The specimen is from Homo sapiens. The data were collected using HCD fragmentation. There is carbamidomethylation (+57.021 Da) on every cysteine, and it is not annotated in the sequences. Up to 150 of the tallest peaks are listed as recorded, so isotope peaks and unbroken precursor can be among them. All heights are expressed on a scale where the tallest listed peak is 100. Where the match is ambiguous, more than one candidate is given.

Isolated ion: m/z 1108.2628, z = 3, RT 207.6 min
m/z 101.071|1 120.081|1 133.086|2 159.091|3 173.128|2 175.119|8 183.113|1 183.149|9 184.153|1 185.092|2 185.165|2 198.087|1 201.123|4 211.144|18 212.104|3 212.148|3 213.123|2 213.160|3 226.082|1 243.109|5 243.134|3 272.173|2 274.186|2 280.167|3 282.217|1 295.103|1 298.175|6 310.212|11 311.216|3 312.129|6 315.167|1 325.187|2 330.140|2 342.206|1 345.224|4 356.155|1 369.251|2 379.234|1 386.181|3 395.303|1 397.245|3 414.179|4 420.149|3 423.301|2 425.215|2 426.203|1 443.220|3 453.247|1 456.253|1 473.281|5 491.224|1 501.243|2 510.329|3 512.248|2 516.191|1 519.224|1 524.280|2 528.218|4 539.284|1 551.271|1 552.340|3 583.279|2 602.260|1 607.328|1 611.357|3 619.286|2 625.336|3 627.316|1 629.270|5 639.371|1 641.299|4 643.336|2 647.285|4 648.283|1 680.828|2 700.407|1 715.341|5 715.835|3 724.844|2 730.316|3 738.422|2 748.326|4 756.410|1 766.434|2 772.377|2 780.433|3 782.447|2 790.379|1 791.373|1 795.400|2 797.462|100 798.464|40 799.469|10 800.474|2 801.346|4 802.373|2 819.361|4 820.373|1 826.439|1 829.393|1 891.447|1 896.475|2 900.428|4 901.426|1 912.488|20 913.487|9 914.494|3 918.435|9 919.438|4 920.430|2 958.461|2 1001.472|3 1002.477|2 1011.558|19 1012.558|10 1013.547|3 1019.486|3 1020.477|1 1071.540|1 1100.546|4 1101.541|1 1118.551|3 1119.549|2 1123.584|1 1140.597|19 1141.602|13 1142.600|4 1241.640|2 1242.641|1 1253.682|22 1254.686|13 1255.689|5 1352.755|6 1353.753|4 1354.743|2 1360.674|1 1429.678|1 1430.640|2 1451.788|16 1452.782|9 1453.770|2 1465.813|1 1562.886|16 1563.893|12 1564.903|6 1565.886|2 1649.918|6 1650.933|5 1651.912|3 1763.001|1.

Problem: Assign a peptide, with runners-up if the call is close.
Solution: GASGM[Oxidation]GGITAVTVNQSLLSPLVLEVDPNIQAVR (confidence 99%)

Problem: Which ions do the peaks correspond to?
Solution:
101.071,a2
173.128,int(VT-CO)
175.119,y1
183.113,int(VT-H2O)
183.149,int(PL-CO)
184.153,int(PL-CO) isotope
185.092,int(SP)
185.165,int(LV-CO)
198.087,b3-H2O
201.123,int(VT)
211.144,int(PL)
212.104,int(PN)
212.148,int(PL) isotope
213.160,int(LV)
243.109,int(NQ)
243.134,int(LE)
274.186,y2
280.167,int(LSP-H2O)
298.175,int(LSP)
310.212,int(PLV)
311.216,int(PLV) isotope
312.129,int(NQS-H2O)
315.167,int(TVN)
325.187,int(PNI)
330.140,int(NQS)
345.224,y3
356.155,b5-CH4SO
397.245,int(SPLV)
420.149,b5
453.247,int(PNIQ)
456.253,y4-NH3
473.281,y4
516.191,b7-H2O
524.280,int(PNIQA)
552.340,int(PLVLE)
583.279,b8-CH4SO
619.286,a8
629.270,b8-H2O
647.285,b8
648.283,b8 isotope
700.407,y6
730.316,b9-H2O
748.326,b9
780.433,y7-NH3
791.373,a10
797.462,y7
798.464,y7 isotope
799.469,y7 2nd isotope
800.474,y7 3rd isotope
801.346,b10-H2O
819.361,b10
900.428,b11-H2O
901.426,b11-H2O isotope
912.488,y8
913.487,y8 isotope
914.494,y8 2nd isotope
918.435,b11
919.438,b11 isotope
1001.472,b12-H2O
1002.477,b12-H2O isotope
1011.558,y9
1012.558,y9 isotope
1019.486,b12
1100.546,b13-H2O
1101.541,b13-H2O isotope
1118.551,b13
1119.549,b13 isotope
1123.584,y10-NH3
1140.597,y10
1141.602,y10 isotope
1142.600,y10 2nd isotope
1253.682,y11
1254.686,y11 isotope
1255.689,y11 2nd isotope
1352.755,y12
1353.753,y12 isotope
1429.678,b16-H2O
1430.640,b16-NH3
1562.886,y14
1563.893,y14 isotope
1564.903,y14 2nd isotope
1649.918,y15
1650.933,y15 isotope
1763.001,y16

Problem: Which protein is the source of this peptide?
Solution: Keratin, type II cytoskeletal 8 (KRT8, P05787), residues 56 to 88.